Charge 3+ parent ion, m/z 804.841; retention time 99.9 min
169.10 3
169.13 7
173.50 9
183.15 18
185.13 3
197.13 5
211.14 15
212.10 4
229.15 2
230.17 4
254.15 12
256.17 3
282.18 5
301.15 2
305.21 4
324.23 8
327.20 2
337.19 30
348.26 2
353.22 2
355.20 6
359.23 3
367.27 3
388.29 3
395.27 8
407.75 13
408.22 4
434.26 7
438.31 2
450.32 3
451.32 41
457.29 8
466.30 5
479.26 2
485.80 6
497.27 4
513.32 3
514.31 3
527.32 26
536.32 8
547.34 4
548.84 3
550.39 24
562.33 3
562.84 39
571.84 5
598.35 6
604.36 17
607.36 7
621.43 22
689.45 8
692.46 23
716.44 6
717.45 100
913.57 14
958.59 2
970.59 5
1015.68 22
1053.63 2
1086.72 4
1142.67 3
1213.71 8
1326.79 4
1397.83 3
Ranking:
- [TMTpro]-ELGLPVGTAAIAPIIAAVK[TMTpro]: 99%
Mods: a TMTpro tag on the N-terminus and a TMTpro tag on K19; Elemental formula: C100[13C]14H196N22[15N]4O29; Backbone bonds with an ion: 14 of 18; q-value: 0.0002; From protein: Zinc phosphodiesterase ELAC protein 2 (Elac2, Q8CGS5); Position in protein: 260-278; Organism: Rattus norvegicus; Neutral mass: 2411.501 Da; Residues whose order the peaks leave open: P5-V6, T8-A9, P13-I15
Peak labels: 169.10 is int(AP), 169.13 is int(PV-CO), 183.15 is int(LP-CO), 185.13 is int(AI), 197.13 is int(PV), 211.14 is int(LP), 254.15 is int(PVG), 256.17 is int(AAI), 282.18 is int(IAP), 301.15 is int(GTAA), 305.21 is cleaved tag, 324.23 is int(PII), 327.20 is int(AAIA), 353.22 is int(AIAP), 355.20 is int(PVGT), 395.27 is int(IAPI), 434.26 is b1, 451.32 is y1, 466.30 is int(PIIAA), 497.27 is int(PVGTAA), 547.34 is b2, 550.39 is y2, 604.36 is b3, 621.43 is y3, 689.45 is a4, 692.46 is y4, 717.45 is b4, 913.57 is b6, 970.59 is b7, 1015.68 is y7, 1053.63 is b8-H2O, 1086.72 is y8, 1142.67 is b9, 1213.71 is b10, 1326.79 is b11, 1397.83 is b12

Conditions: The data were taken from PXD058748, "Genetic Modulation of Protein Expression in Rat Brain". Taxon: Rattus norvegicus. Sample conditions: material: whole brain. The proteins underwent trypsin digestion. Spectra were recorded on Orbitrap Fusion using HCD fragmentation.